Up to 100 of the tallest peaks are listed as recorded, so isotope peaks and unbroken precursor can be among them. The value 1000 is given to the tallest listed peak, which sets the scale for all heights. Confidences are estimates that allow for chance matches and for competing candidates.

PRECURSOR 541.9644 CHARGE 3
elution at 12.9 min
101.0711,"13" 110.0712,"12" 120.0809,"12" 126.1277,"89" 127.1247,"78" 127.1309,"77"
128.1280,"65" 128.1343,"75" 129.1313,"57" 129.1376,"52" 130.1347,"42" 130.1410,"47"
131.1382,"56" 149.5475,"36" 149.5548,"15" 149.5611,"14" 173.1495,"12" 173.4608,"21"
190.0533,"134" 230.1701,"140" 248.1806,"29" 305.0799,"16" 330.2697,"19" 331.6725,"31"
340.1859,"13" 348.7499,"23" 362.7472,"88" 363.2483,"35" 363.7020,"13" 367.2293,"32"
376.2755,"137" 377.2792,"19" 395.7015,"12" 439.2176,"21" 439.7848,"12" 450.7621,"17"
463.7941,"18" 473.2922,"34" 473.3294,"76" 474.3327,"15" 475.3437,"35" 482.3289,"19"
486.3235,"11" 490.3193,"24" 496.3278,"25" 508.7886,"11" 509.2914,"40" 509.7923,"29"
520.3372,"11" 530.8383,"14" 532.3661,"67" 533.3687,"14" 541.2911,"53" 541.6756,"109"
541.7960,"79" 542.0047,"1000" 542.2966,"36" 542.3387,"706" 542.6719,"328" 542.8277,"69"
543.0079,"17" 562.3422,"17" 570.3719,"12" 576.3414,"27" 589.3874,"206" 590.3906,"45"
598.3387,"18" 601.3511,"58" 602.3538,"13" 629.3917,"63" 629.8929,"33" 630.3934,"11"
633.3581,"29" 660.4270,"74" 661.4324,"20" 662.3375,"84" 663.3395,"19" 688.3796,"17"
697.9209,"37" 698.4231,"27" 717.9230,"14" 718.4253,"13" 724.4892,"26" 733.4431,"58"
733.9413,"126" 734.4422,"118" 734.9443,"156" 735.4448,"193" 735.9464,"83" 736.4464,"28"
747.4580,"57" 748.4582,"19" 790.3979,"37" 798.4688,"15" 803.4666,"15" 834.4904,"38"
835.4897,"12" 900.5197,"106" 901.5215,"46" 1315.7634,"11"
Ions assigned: y1 = 376.2755, y2 = 475.3437, y3 = 532.3661, y4 = 589.3874, y5 = 660.4270, y6 = 747.4580, y7 = 834.4904, y10++ = 717.9230, b1 = 190.0533, b2 = 305.0799, b3 = 662.3375, b3++ = 331.6725, b4 = 790.3979, b4++ = 395.7015, b5++ = 439.2176, b3-CH4SO = 598.3387, internal DK(tmt)Q = 601.3511, internal DK(tmt)QS = 688.3796, imm(Q) = 101.0711, tag ion = 230.1701, reporter ion = 126.1277, reporter ion = 127.1247, reporter ion = 127.1309, reporter ion = 128.1280, reporter ion = 128.1343, reporter ion = 129.1313, reporter ion = 129.1376, reporter ion = 130.1347, reporter ion = 130.1410, reporter ion = 131.1382, y1 13C = 377.2792, y3 13C = 533.3687, y4 13C = 590.3906, internal DK(tmt)Q 13C = 602.3538, y5 13C = 661.4324, b3 13C = 663.3395, y10++ 13C = 718.4253, y6 13C = 748.4582, y7 13C = 835.4897
Peptide: (ac)-M(ox)DK(tmt)QSSAGGVK(tmt) [firm, 99%]
Modified residues: acetylation on the N-terminus, oxidation on M1, a TMT 6/10/11-plex tag on K3 and a TMT 6/10/11-plex tag on K11
Precursor mass error: +0.6 ppm
Explained intensity: 32%
Backbone bonds with an ion: 10 of 10
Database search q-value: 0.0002
Observed mass: 1622.871 Da
Stretches of unproven order: none

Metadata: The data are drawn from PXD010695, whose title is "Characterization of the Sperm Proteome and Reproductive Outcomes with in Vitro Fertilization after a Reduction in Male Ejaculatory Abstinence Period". Sampled organism(s): Homo sapiens. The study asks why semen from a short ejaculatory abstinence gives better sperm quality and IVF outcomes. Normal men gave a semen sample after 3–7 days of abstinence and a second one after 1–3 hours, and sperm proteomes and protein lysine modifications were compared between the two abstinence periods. Conditions of this sample: material: sperm from semen; clinical group: normal. Proteins were cut into peptides with trypsin. Instrument = Orbitrap Fusion; fragmentation = HCD.